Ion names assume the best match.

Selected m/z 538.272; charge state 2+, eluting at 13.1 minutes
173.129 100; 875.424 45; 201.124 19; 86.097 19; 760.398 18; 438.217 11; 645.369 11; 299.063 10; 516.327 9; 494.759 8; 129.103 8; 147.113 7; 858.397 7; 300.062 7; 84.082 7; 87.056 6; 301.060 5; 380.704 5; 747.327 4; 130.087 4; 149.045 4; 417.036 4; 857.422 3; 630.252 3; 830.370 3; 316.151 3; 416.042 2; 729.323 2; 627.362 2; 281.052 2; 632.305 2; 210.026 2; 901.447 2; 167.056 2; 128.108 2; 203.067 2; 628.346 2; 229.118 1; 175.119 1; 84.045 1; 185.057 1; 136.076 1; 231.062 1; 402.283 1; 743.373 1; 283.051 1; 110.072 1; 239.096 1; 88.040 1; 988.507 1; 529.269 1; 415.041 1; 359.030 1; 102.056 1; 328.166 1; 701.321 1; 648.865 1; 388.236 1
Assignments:
y1+ 147.113
y3+ 402.283
y4+ 516.327
y5+ 645.369
y6+ 760.398
y6++ 380.704
y7+ 875.424
y7++ 438.217
y8+ 988.507
y8++ 494.759
b2+ 201.124
b3+ 316.151
b7+ 830.370
y1-H2O+ 129.103
y1-NH3+ 130.087
y5-H2O+ 627.362
y5-NH3+ 628.346
y6-NH3+ 743.373
y7-H2O+ 857.422
y7-NH3+ 858.397
a2+ 173.129
precursor-H2O++ 529.269
internal-DD-CO 203.067
internal-LD 229.118
internal-DD 231.062
imm(E-H2O) 84.045
imm(K-NH3) 84.082
imm(L/I) 86.097
imm(N) 87.056
imm(D) 88.040
imm(E) 102.056
Best hit: SLDDENRVK
Probability correct: 99%
Not ruled out: n/a
Formula: C43H74N14O18; Calculated monoisotopic mass: 1074.5306 Da; Backbone bonds with an ion: 8 of 8; Residues the ladder does not order: none

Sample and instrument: Species sampled: Fusarium graminearum. Sample details: extract: stress granule-enriched fraction. The protease here was trypsin. The peptides were measured on Q Exactive.